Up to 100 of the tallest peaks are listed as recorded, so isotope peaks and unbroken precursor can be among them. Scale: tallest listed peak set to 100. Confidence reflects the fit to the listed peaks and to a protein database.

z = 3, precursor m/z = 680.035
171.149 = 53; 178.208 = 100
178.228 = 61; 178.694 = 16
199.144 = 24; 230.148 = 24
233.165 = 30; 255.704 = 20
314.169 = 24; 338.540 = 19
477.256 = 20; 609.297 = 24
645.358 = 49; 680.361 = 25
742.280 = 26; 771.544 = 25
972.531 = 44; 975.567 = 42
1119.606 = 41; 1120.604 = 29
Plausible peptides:
1. VVDIYSK(gg)FDVINLAAEK, strong, 90%
Modifications: a diglycine remnant of ubiquitin on K7
Elemental formula: C93H148N22O29
Share of listed intensity explained: 38%
Fragment annotation:
171.149 → a2
199.144 → b2
314.169 → b3
645.358 → y6
972.531 → y9
1119.606 → y10
1120.604 → y10 M+1

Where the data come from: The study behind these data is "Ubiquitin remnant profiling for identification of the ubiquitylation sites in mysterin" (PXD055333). organism=Homo sapiens. Experimental condition: strain: HEK293T; material: cells; extract: K-ε-GG ubiquitin remnant peptide enrichment. The enzyme used for digestion was trypsin. Measured on Orbitrap Fusion Lumos (HCD).